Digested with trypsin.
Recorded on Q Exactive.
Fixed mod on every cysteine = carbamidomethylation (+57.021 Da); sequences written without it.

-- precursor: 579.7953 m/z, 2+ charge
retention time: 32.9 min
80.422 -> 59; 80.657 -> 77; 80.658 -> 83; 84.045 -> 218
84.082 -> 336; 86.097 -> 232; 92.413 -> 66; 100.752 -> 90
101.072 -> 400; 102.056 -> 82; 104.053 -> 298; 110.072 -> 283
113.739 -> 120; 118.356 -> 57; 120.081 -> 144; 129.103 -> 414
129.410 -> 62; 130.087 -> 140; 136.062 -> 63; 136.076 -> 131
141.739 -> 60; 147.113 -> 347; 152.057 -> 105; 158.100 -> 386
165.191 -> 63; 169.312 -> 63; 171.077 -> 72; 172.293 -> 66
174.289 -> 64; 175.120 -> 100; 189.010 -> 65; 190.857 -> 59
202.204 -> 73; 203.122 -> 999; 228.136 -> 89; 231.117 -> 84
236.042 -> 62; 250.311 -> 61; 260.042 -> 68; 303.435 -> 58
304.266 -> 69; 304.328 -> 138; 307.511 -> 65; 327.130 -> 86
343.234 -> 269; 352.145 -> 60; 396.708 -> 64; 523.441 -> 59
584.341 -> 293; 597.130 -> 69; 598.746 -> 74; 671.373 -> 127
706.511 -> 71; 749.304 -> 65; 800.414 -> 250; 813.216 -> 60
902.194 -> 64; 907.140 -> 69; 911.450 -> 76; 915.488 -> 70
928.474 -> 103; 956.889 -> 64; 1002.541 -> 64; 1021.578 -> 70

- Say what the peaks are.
  147.113 is y1, 343.234 is y3, 584.341 is y6, 671.373 is y7, 800.414 is y8, 928.474 is y9, 231.117 is b2, 129.103 is y1-H2O, 130.087 is y1-NH3, 911.450 is y9-NH3, 203.122 is a2, 84.045 is immonium E-H2O, 84.082 is immonium K-NH3, 101.072 is immonium Q, 102.056 is immonium E, 104.053 is immonium M

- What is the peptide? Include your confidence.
  MVQESPGSPVK
Match probability: 0.99

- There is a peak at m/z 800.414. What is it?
  The m/z 800.414 peak is y8, meaning the last 8 residues (ESPGSPVK), charge 1+.